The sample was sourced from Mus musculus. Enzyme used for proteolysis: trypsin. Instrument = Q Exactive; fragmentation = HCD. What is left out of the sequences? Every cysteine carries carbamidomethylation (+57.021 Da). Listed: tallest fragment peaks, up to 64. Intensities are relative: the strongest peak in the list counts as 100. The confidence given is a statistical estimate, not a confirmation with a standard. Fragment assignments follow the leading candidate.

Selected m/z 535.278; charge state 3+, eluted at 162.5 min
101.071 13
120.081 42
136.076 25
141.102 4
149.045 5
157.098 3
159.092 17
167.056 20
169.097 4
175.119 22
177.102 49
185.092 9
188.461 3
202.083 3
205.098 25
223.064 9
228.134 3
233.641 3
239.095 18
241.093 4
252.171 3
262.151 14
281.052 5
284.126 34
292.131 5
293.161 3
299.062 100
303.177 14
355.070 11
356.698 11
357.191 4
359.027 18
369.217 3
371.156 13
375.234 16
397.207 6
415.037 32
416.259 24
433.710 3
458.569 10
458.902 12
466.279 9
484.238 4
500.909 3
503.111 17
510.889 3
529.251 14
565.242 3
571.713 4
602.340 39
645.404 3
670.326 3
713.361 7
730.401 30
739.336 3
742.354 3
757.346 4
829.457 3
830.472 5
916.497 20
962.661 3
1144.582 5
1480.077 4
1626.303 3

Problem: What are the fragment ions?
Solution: 101.071 -> immonium Q, 120.081 -> immonium F, 159.092 -> immonium W, 175.119 -> y1, 177.102 -> a2, 205.098 -> b2, 284.126 -> internal PAD, 292.131 -> b3, 293.161 -> y4-NH3^2, 303.177 -> y2, 357.191 -> y5-NH3^2, 371.156 -> internal SPAD, 397.207 -> internal PADI, 416.259 -> y3, 484.238 -> internal PADIS, 602.340 -> y4, 670.326 -> b7-H2O, 713.361 -> y5-NH3, 730.401 -> y5, 757.346 -> b8-H2O, 829.457 -> y6, 916.497 -> y7

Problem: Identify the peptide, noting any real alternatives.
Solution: GFSPADISVQWLQR [99%]

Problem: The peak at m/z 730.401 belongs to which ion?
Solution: m/z 730.401 is due to y5, that is, the last 5 residues (QWLQR), charge 1+.